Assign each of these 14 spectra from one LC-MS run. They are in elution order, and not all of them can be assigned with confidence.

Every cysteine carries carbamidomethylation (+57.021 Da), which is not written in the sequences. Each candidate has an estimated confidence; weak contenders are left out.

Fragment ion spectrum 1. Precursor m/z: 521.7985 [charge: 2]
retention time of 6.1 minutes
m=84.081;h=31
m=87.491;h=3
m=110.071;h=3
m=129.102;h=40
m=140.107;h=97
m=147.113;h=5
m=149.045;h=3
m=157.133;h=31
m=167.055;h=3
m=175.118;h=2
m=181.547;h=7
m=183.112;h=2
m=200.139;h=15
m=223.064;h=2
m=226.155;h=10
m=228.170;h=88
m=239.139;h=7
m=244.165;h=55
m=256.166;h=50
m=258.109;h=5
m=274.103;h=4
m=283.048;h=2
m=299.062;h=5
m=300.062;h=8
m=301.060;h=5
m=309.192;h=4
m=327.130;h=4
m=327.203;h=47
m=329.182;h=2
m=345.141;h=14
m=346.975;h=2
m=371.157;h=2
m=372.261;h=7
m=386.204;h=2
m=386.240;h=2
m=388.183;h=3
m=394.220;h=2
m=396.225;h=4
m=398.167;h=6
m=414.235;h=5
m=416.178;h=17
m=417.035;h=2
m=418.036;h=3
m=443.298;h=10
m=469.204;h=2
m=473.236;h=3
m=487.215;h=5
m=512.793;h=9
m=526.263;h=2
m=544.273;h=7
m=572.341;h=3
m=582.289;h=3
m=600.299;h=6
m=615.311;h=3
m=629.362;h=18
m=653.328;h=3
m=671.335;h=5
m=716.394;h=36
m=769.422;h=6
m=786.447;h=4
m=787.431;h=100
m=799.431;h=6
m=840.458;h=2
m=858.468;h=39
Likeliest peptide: K(prop)AASGEAKPK
Estimated probability: 80%
Alternative assignments: (prop)-KAASGEAKPK [10%]
Annotated peaks (best match): 84.081: Imm-K-NH3, 129.102: y1-H2O, 147.113: y1, 157.133: a1, 200.139: internal AK, 226.155: y2-H2O, 228.170: a2, 239.139: b2-NH3, 244.165: y2, 256.166: b2, 258.109: internal GEA, 274.103: internal SGE, 309.192: b3-H2O, 327.203: b3, 329.182: internal EAK, 345.141: internal ASGE, 372.261: y3, 386.204: internal GEAK, 386.240: a4, 394.220: y8²⁺, 396.225: b4-H2O, 414.235: b4, 443.298: y4, 512.793: precursor-H2O²⁺, 572.341: y5, 582.289: b6-H2O, 600.299: b6, 629.362: y6, 653.328: b7-H2O, 671.335: b7, 716.394: y7, 769.422: y8-H2O, 787.431: y8, 799.431: b8, 840.458: y9-H2O, 858.468: y9

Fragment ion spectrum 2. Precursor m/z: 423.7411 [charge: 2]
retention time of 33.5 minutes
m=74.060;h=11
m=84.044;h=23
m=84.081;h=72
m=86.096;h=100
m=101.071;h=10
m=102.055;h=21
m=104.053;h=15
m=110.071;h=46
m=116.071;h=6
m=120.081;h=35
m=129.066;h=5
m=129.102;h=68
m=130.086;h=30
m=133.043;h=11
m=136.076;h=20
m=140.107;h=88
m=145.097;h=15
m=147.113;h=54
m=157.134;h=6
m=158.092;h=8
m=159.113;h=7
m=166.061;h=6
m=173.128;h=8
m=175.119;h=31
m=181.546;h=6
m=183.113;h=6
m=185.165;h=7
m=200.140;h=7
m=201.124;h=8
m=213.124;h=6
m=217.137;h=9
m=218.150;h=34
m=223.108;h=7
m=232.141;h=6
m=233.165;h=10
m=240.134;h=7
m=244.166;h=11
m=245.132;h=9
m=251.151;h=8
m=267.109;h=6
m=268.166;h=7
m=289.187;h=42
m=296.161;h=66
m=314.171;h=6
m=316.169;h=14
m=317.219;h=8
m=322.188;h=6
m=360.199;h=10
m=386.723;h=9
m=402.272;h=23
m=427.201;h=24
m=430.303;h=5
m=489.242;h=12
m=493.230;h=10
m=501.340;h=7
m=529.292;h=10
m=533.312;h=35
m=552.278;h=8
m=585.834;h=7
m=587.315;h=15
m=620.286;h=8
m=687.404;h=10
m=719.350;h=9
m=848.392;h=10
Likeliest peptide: EK(prop)MLAAK
Estimated probability: 90%
PTMs: propionylation on K2
Annotated peaks: 84.044: Imm-E-H2O, 84.081: Imm-K-NH3, 86.096: Imm-L/I, 102.055: a1, 104.053: Imm-M, 129.102: y1-H2O, 130.086: y1-NH3, 147.113: y1, 200.140: y2-H2O, 201.124: y2-NH3, 218.150: y2, 289.187: y3, 296.161: b2-H2O, 314.171: b2, 316.169: internal MLA, 402.272: y4, 427.201: b3-H2O, 533.312: y5

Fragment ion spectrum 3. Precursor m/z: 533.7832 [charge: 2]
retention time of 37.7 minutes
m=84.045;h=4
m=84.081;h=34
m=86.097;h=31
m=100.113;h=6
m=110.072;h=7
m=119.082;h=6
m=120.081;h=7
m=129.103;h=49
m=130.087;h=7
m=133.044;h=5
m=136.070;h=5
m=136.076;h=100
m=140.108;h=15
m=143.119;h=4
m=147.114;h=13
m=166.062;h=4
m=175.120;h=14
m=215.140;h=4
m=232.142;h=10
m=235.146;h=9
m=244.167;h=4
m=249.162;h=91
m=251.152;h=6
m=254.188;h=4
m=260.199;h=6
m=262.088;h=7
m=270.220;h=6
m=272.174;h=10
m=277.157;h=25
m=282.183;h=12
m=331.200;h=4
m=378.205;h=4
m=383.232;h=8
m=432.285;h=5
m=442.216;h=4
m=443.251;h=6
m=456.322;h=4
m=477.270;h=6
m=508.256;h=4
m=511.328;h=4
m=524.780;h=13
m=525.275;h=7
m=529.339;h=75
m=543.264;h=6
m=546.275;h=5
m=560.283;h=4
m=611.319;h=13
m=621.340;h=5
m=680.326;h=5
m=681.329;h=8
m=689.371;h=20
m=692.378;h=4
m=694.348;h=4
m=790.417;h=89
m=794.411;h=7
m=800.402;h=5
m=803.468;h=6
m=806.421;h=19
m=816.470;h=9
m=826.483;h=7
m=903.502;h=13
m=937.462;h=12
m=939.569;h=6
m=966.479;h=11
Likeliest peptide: YLTCPK(prop)TK
Estimated probability: 90%
PTMs: propionylation on K6
Annotated peaks: 84.081: Imm-K-NH3, 86.097: Imm-L/I, 129.103: y1-H2O, 130.087: y1-NH3, 133.044: Imm-C(cam), 136.076: Imm-Y, 147.114: y1, 215.140: internal LT, 249.162: a2, 254.188: internal PK(prop)-CO, 262.088: internal TC, 277.157: b2, 282.183: internal PK(prop), 378.205: b3, 383.232: internal PK(prop)T, 432.285: y3, 442.216: internal CPK(prop), 443.251: y7-H2O²⁺, 511.328: y4-H2O, 524.780: precursor-H2O²⁺, 525.275: precursor-NH3²⁺, 529.339: y4, 543.264: internal TCPK(prop), 689.371: y5, 790.417: y6, 903.502: y7

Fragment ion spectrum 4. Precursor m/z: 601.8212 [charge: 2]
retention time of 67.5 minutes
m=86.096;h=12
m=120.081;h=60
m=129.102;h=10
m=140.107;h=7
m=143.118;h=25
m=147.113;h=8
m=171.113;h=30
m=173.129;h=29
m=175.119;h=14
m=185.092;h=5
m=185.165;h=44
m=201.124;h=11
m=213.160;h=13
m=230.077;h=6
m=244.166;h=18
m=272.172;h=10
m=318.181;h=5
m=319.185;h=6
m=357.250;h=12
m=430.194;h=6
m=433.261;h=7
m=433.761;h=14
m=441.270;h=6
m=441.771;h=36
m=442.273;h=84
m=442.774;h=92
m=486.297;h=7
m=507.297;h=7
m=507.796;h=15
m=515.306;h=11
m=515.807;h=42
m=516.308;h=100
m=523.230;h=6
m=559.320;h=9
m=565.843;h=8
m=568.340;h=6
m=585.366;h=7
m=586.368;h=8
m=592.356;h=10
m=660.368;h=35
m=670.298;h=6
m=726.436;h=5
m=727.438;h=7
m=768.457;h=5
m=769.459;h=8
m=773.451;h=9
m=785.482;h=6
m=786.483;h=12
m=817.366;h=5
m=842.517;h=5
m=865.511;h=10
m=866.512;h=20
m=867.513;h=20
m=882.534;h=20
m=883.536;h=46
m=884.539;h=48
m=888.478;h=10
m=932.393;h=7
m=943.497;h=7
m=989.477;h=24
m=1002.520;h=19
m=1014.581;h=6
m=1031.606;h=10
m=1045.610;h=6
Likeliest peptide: SLNDITAK(prop)ER
Estimated probability: 40%
Alternative assignments: none of these [60%]
Annotated peaks: 86.096: Imm-L/I, 173.129: a2, 175.119: y1, 201.124: b2, 430.194: b4, 559.320: y4, 660.368: y5, 773.451: y6, 888.478: y7, 1002.520: y8

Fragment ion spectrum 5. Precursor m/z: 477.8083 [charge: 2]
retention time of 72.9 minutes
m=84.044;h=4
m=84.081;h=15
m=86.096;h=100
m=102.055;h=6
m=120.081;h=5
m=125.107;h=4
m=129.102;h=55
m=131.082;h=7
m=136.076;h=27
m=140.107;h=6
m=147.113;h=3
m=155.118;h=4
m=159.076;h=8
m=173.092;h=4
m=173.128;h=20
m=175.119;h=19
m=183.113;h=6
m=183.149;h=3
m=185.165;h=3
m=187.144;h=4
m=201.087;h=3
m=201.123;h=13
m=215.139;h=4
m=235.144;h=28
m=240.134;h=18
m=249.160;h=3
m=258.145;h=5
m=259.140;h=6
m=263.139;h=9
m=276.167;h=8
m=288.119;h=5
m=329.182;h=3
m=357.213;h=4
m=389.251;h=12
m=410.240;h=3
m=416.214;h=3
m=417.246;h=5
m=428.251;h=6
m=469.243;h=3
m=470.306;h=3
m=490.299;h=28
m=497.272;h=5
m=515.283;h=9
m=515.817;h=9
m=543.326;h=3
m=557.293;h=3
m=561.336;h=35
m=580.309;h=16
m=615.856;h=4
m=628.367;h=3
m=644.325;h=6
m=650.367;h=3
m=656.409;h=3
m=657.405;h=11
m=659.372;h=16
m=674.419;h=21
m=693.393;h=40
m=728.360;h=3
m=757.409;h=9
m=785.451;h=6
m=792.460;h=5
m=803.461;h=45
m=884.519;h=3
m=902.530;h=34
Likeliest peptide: no peptide assigned

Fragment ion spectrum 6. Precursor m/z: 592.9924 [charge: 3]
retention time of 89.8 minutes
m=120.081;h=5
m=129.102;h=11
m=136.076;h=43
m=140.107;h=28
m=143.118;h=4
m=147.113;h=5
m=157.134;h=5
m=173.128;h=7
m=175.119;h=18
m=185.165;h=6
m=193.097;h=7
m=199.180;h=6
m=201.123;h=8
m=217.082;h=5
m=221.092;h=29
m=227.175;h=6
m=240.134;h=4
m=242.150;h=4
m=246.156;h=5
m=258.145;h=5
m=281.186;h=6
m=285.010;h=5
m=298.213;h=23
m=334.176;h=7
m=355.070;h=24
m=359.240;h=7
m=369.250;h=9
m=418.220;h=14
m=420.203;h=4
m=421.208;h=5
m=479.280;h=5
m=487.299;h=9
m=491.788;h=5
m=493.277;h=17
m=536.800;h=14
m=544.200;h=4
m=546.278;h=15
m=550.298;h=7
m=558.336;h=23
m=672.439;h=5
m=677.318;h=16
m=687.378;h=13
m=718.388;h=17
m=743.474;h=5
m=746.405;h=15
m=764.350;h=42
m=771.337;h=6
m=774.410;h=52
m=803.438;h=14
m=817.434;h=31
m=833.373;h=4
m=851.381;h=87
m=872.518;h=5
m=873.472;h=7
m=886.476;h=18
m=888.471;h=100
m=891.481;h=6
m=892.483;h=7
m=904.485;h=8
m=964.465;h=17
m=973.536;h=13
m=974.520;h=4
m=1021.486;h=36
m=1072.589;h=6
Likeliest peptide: GPGPK(prop)GPVGTVSEAQLAR
Estimated probability: 80%
Alternative assignments: none of these [20%]
Annotated peaks: 175.119: y1, 240.134: internal VGT-H2O, 246.156: y2, 258.145: internal VGT, 359.240: y3, 487.299: y4, 493.277: b5, 550.298: b6, 558.336: y5, 687.378: y6, 774.410: y7, 803.438: b9, 873.472: y8, 886.476: b10-H2O, 904.485: b10, 974.520: y9

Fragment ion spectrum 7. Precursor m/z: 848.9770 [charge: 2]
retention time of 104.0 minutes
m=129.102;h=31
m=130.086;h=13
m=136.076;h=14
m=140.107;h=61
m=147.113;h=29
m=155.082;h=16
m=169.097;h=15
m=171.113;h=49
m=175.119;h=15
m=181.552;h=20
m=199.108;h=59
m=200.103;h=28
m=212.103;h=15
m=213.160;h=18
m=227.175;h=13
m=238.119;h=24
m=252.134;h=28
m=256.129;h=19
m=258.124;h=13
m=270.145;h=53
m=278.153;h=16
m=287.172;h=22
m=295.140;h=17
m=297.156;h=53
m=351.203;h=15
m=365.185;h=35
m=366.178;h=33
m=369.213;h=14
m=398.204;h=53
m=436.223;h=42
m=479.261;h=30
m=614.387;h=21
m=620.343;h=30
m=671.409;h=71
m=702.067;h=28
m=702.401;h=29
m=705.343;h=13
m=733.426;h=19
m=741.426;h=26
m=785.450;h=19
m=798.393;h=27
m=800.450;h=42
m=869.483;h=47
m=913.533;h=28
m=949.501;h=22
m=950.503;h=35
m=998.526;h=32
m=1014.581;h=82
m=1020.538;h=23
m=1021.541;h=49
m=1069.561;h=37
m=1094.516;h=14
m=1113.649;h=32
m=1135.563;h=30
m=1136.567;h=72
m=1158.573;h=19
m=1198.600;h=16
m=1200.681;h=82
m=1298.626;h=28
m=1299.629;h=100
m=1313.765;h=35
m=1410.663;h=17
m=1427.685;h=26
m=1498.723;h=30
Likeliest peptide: AGPGTLSVTIEGPSK(prop)VK
Estimated probability: 85%
Alternative assignments: none of these [15%]
PTMs: propionylation on K15
Annotated peaks: 129.102: y1-H2O, 130.086: y1-NH3, 147.113: y1, 212.103: internal GPG, 238.119: internal PGT-H2O, 256.129: internal PGT, 351.203: internal PSK(prop)-H2O, 366.178: b5-H2O, 369.213: internal PSK(prop), 479.261: b6-H2O, 614.387: y5, 671.409: y6, 800.450: y7, 913.533: y8, 1014.581: y9, 1113.649: y10, 1200.681: y11, 1313.765: y12

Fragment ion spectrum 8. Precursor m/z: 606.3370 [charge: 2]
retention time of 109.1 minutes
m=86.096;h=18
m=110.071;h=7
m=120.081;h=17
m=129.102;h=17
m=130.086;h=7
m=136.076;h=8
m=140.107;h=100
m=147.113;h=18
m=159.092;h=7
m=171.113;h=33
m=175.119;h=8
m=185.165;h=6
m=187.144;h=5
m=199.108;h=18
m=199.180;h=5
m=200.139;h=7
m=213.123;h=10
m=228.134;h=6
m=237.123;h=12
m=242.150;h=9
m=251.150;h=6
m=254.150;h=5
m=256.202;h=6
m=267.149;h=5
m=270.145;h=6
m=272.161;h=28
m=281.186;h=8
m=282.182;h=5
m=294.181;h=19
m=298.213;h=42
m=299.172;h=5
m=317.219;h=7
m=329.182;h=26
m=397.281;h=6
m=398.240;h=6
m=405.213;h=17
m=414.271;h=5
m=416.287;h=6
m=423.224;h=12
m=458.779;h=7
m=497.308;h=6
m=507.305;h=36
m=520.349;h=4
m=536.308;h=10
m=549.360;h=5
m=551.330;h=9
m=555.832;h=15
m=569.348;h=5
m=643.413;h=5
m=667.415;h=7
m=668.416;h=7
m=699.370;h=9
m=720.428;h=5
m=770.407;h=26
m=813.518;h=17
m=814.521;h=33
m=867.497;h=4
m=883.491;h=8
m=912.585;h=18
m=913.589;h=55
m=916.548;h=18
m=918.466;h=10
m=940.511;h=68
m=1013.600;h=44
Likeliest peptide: SK(prop)GIAYIEFK
Estimated probability: 90%
PTMs: propionylation on K2
Annotated peaks: 86.096: Imm-L/I, 120.081: Imm-F, 129.102: y1-H2O, 130.086: y1-NH3, 136.076: Imm-Y, 147.113: y1, 242.150: internal GIA, 254.150: b2-H2O, 272.161: b2, 294.181: y2, 329.182: b3, 405.213: y3-H2O, 423.224: y3, 536.308: y4, 699.370: y5, 770.407: y6, 883.491: y7, 940.511: y8

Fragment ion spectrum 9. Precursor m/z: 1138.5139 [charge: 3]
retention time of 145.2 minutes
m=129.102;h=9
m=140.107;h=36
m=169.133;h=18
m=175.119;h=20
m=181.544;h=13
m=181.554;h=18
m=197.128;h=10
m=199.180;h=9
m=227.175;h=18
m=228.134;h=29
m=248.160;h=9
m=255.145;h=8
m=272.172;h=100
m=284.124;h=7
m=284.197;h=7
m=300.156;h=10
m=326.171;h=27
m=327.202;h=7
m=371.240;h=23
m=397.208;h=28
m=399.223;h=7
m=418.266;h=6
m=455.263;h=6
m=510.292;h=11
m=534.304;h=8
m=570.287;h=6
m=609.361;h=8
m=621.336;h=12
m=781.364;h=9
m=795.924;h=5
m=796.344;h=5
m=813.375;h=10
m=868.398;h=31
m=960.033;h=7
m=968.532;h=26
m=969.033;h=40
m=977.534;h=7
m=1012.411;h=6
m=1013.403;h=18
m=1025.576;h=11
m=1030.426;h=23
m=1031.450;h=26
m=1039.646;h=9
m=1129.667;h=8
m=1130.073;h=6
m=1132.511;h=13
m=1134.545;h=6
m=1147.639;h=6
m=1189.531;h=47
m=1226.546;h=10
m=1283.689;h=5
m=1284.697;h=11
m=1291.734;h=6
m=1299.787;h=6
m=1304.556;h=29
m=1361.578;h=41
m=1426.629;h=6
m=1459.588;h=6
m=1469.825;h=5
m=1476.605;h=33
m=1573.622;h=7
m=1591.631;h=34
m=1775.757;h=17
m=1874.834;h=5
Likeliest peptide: VQVQDNEGCPVEALVK(prop)DNGN(deam)GTYSCSYVPR picked at isotope +1
Estimated probability: 90%
PTMs: propionylation on K16 and deamidation on N20
Annotated peaks: 169.133: internal PV-CO, 175.119: y1, 197.128: internal PV, 228.134: b2, 255.145: y2-NH3, 272.172: y2, 284.197: internal VK(prop), 300.156: internal K(prop)D, 326.171: internal PVE, 327.202: b3, 371.240: y3, 397.208: internal PVEA, 399.223: internal VK(prop)D, 455.263: b4, 510.292: internal PVEAL, 534.304: y4, 570.287: b5, 609.361: internal PVEALV, 621.336: y5, 781.364: y6, 796.344: b7-NH3, 813.375: b7, 868.398: y7, 1012.411: b9-H2O, 1013.403: b9-NH3, 1030.426: b9, 1132.511: y9, 1189.531: y10, 1226.546: b11, 1304.556: y11, 1361.578: y12, 1426.629: b13, 1573.622: y14-NH3

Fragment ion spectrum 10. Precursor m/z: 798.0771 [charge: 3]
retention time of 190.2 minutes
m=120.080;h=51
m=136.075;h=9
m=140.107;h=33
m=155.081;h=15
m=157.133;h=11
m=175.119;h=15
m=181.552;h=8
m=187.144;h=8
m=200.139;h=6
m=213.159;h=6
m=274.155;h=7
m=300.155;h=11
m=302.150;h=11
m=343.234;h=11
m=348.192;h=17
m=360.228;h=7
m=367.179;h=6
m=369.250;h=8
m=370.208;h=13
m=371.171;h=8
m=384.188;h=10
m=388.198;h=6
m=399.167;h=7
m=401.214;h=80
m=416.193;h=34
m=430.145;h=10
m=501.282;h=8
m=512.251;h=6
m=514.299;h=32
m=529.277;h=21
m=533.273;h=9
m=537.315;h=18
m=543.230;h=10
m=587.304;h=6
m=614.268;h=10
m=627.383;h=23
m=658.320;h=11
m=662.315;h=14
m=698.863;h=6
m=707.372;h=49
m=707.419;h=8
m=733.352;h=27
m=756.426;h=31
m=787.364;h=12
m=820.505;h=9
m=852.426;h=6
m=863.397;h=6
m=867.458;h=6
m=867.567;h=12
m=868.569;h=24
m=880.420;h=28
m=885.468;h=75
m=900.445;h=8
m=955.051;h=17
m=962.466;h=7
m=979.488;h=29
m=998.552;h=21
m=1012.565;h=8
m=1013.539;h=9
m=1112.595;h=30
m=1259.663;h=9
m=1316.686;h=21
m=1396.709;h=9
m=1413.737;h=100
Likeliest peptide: YK(prop)GQEAFVPGFNIEELLPER
Estimated probability: 90%
PTMs: propionylation on K2
Annotated peaks: 120.080: Imm-F, 136.075: Imm-Y, 155.081: internal PG, 175.119: y1, 302.150: internal PGF, 348.192: b2, 367.179: b6²⁺, 370.208: internal K(prop)GQ, 384.188: y3-NH3, 401.214: y3, 416.193: internal PGFN, 514.299: y4, 529.277: internal PGFNI, 533.273: b4, 627.383: y5, 658.320: internal PGFNIE, 662.315: b5, 698.863: y12-NH3²⁺, 707.372: y12²⁺, 733.352: b6, 756.426: y6, 852.426: a7, 863.397: b7-NH3, 867.458: y7-H2O, 880.420: b7, 885.468: y7, 962.466: b8-NH3, 979.488: b8, 998.552: y8, 1112.595: y9, 1259.663: y10, 1316.686: y11, 1396.709: y12-NH3, 1413.737: y12

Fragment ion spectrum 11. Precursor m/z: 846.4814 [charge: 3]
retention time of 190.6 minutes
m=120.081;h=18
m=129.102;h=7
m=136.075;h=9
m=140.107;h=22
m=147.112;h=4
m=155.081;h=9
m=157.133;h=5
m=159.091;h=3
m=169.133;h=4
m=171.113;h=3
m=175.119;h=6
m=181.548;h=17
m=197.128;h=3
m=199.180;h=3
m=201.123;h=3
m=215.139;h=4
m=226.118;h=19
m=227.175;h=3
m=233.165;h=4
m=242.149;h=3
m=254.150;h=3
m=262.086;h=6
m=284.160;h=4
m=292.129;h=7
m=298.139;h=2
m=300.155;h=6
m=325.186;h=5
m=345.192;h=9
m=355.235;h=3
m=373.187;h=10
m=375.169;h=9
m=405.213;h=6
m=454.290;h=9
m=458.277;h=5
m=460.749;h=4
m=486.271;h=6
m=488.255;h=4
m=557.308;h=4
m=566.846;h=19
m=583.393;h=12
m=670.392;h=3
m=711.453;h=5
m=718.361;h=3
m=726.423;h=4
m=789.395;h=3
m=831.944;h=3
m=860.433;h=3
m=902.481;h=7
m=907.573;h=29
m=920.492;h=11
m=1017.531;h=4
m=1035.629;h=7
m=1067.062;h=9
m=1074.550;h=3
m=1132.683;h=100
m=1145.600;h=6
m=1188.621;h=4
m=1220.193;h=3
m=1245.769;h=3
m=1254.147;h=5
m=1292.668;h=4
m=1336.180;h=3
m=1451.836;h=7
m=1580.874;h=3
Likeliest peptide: TCLITFK(prop)PGAFIPGAPVQPVVLR
Estimated probability: 90%
PTMs: propionylation on K7
Annotated peaks: 120.081: Imm-F, 155.081: internal PG, 169.133: internal PV-CO, 175.119: y1, 197.128: internal PV, 199.180: internal LI-CO, 215.139: internal IT, 226.118: internal QP, 227.175: internal LI, 262.086: b2, 325.186: internal PVQ, 373.187: internal PGAF, 375.169: b3, 454.290: y8²⁺, 460.749: b7²⁺, 486.271: internal FK(prop)PG, 488.255: b4, 566.846: y11²⁺, 583.393: y5, 711.453: y6, 718.361: b6-H2O, 902.481: b7-H2O, 907.573: y8, 920.492: b7, 1035.629: y10, 1132.683: y11, 1145.600: b10, 1245.769: y12, 1292.668: b11

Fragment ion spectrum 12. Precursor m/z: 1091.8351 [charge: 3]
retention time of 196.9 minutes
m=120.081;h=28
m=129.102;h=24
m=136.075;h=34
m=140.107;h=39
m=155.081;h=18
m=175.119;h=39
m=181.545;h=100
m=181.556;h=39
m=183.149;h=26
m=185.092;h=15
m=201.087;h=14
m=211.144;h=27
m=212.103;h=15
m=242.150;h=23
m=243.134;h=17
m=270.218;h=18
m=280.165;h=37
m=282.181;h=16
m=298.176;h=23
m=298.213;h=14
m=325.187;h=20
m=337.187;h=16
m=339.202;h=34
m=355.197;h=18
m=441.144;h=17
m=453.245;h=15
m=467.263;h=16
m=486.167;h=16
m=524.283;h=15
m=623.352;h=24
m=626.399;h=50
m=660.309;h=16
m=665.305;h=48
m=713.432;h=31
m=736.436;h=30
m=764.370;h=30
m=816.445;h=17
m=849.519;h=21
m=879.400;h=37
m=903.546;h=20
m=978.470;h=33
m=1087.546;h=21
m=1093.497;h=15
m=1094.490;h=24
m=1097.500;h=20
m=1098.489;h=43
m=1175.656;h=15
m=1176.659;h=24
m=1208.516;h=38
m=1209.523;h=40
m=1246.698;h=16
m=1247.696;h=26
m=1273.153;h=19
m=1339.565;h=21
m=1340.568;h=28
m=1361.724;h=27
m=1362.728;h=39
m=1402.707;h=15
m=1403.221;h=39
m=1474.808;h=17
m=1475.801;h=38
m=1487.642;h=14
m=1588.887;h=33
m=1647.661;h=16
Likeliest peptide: K(prop)LMSANASDLPLSIECFMN(deam)DVDVSGTMNR picked at isotope +1
Estimated probability: 40%
Alternative assignments: none of these [60%]
Annotated peaks: 120.081: Imm-F, 175.119: y1, 270.218: a2, 280.165: internal PLS-H2O, 298.176: internal PLS, 298.213: b2, 665.305: y6, 764.370: y7, 879.400: y8, 978.470: y9, 1087.546: b10, 1093.497: y10, 1208.516: y11, 1209.523: y11 iso1, 1339.565: y12, 1340.568: y12 iso1

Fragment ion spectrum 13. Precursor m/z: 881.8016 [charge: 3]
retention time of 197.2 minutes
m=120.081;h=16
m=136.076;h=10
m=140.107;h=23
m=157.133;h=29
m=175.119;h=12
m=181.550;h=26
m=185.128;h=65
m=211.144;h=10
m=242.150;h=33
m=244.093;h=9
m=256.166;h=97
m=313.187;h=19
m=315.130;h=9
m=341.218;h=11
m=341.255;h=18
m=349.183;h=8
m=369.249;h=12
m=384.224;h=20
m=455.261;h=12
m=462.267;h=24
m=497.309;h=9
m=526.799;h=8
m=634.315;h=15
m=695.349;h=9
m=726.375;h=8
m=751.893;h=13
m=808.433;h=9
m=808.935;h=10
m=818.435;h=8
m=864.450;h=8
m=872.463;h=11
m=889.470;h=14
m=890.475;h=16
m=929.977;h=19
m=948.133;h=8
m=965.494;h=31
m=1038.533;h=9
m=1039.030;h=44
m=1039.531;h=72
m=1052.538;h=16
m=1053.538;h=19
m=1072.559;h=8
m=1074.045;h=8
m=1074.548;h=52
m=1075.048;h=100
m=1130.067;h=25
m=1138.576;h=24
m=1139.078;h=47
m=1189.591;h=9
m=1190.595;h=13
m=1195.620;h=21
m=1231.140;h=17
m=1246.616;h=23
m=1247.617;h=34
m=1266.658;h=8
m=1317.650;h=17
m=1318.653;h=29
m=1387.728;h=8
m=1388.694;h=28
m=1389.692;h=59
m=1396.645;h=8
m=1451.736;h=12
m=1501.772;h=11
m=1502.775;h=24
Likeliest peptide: IAALQAFADQLIAAGHYAK(prop)GDISSR
Estimated probability: 90%
PTMs: propionylation on K19
Annotated peaks: 120.081: Imm-F, 136.076: Imm-Y, 157.133: a2, 175.119: y1, 185.128: b2, 256.166: b3, 313.187: internal ALQ, 315.130: internal ADQ, 341.255: a4, 349.183: y3, 369.249: b4, 384.224: internal AALQ, 462.267: y4, 497.309: b5, 634.315: y6, 818.435: y7, 889.470: y8, 890.475: y8 iso1, 1038.533: y19²⁺, 1052.538: y9, 1053.538: y9 iso1, 1074.045: y20²⁺, 1189.591: y10, 1190.595: y10 iso1, 1246.616: y11, 1247.617: y11 iso1, 1317.650: y12, 1388.694: y13, 1501.772: y14

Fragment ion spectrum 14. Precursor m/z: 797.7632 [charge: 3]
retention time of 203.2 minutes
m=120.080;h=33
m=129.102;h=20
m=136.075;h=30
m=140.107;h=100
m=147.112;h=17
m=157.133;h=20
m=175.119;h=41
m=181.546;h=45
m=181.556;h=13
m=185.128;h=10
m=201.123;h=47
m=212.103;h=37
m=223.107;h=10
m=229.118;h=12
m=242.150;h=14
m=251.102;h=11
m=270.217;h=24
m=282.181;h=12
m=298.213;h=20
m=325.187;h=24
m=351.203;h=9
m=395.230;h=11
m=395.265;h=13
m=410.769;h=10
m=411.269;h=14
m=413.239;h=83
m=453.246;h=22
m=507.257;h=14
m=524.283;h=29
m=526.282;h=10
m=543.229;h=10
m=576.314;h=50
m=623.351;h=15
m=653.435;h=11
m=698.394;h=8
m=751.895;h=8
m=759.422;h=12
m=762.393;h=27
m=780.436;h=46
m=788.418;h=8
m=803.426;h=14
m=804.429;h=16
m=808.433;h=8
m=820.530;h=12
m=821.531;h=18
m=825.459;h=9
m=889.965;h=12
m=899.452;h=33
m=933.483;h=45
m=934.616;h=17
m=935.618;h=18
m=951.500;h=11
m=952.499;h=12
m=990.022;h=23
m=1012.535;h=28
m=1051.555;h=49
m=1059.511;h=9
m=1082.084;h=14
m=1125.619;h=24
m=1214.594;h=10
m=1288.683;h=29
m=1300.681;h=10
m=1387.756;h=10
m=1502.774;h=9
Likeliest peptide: DLK(prop)LSYLDVYLIHWPQGFK
Estimated probability: 90%
PTMs: propionylation on K3
Annotated peaks: 120.080: Imm-F, 129.102: y1-H2O, 136.075: Imm-Y, 147.112: y1, 201.123: a2, 223.107: internal SY-CO, 229.118: b2, 251.102: internal SY, 270.217: internal LK(prop)-CO, 298.213: internal LK(prop), 351.203: y3, 395.230: b3-H2O, 413.239: b3, 576.314: y5, 751.895: y12²⁺, 759.422: y18³⁺, 762.393: y6, 808.433: y13²⁺, 889.965: y14²⁺, 899.452: y7, 933.483: y15²⁺, 990.022: y16²⁺, 1012.535: y8, 1082.084: y17²⁺, 1125.619: y9, 1288.683: y10, 1387.756: y11, 1502.774: y12

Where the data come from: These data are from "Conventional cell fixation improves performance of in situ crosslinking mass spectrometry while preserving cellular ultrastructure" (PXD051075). Species listed for the study: Escherichia coli and Homo sapiens. The sample: strain: A549; material: cells; treatment: no fixation; dose: 1 mM labeling reagent; time: 30 min labeling; medium: Ham's F-12K with 10% FBS. Proteolysis: trypsin. Measured on Orbitrap Eclipse (HCD).